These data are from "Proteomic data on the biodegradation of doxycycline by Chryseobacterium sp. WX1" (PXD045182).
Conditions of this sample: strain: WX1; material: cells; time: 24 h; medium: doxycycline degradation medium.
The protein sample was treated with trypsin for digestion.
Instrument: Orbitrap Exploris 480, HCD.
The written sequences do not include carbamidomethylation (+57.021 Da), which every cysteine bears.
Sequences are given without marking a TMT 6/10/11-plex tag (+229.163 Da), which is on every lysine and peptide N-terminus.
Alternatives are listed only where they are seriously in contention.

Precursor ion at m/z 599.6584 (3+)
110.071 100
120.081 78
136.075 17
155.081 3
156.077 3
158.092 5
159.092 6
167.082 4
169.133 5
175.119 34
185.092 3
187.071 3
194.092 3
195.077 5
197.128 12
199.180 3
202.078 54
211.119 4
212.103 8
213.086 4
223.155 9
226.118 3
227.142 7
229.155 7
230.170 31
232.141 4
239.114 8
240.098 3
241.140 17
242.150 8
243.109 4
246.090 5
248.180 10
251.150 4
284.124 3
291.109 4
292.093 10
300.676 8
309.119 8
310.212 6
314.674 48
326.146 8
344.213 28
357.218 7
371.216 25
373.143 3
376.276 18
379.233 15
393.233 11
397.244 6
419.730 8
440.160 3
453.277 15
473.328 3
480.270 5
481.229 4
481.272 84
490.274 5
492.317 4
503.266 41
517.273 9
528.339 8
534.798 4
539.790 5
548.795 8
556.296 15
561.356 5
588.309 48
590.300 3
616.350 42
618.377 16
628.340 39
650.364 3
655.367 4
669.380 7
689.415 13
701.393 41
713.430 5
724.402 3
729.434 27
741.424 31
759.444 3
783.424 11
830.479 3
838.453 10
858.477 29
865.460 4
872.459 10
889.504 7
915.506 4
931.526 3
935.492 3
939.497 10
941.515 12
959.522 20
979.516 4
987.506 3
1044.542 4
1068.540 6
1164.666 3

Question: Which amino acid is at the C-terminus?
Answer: Arginine, written R.

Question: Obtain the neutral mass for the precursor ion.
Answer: 1795.953 Da, obtained as 3 × (m/z − 1.00728).

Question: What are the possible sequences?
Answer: GTDLIETHIALNDR
Confidence: 90%
Next best: nothing close

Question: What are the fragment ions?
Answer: immonium H = 110.071 | y1-NH3 = 158.092 | y1 = 175.119 | whole tag = 230.170 | y7++ = 419.730 | b3 = 503.266 | y4 = 517.273 | b8-H2O++ = 539.790 | b8++ = 548.795 | y5 = 588.309 | b4 = 616.350 | y6 = 701.393 | b5 = 729.434 | a6 = 830.479 | y7 = 838.453 | b6 = 858.477 | a7 = 931.526 | y8 = 939.497 | b7-H2O = 941.515 | b7 = 959.522 | y9 = 1068.540